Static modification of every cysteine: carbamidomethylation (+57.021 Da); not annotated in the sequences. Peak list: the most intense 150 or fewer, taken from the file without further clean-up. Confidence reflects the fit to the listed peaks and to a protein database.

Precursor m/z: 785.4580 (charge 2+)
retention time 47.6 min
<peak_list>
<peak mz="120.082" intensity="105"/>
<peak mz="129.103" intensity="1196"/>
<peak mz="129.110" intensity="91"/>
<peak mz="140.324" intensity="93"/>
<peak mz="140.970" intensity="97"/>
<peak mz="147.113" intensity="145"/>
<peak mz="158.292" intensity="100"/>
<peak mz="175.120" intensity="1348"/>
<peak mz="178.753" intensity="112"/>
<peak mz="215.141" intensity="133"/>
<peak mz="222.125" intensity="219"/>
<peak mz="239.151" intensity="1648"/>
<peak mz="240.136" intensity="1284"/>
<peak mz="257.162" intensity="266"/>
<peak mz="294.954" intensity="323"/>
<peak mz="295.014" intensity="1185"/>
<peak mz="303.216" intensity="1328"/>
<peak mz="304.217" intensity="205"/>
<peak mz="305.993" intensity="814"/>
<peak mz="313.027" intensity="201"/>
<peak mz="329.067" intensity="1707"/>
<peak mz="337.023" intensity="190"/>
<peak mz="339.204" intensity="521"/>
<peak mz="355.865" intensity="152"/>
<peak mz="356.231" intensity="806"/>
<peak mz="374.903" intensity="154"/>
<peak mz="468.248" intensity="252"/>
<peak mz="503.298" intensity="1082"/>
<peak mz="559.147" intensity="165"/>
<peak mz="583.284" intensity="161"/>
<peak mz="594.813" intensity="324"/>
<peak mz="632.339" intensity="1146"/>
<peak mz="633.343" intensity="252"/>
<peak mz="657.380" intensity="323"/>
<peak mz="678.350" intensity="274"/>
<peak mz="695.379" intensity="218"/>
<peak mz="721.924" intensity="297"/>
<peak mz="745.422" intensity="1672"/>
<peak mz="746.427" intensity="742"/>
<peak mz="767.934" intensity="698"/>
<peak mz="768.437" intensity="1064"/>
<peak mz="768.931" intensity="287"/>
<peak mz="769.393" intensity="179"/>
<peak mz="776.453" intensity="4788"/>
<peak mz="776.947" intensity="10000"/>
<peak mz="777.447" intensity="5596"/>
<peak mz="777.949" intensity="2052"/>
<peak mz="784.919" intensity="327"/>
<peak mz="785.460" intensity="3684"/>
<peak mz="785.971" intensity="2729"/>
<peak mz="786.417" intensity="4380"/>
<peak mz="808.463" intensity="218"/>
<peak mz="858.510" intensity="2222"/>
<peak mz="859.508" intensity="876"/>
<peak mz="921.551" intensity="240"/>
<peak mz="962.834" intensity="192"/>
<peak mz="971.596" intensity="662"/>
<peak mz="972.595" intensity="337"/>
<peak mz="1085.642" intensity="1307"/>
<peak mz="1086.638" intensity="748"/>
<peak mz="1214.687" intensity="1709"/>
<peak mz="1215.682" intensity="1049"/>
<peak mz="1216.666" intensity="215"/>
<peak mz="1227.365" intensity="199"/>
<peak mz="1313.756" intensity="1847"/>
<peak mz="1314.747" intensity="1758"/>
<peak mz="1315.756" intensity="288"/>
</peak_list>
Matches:
  QKVENLLLEAEKR (confident, 99%)
Modified residues: none | Molecular formula: C68H120N20O22 | Calculated mass: 1568.8886 Da | Error: +8.2 ppm | Explained intensity: 71% | Source protein: Rho-associated protein kinase 2 (ROCK2, O75116) | Neutral mass: 1568.901 Da | Stretches of unproven order: Q1-K2, A10-E11
Labelled peaks: y1 175.120; b2-18 239.151; b2-17 240.136; b2 257.162; y2 303.216; y2 M+1 304.217; b3-17 339.204; b3 356.231; b4-17 468.248; y4 503.298; y5 632.339; y5 M+1 633.343; y11^2+ 657.380; b6-17 695.379; y6 745.422; y6 M+1 746.427; parent-18^2+ 776.453; parent-17^2+ 776.947; parent-17^2+ M+1 777.447; parent-17^2+ M+2 777.949; parent^2+ 785.460; b7-17 808.463; y7 858.510; y7 M+1 859.508; b8-17 921.551; y8 971.596; y8 M+1 972.595; y9 1085.642; y9 M+1 1086.638; y10 1214.687; y10 M+1 1215.682; y11 1313.756

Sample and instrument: The sample comes from Homo sapiens. Cleavage enzyme: trypsin. For these spectra the fragmentation method was HCD.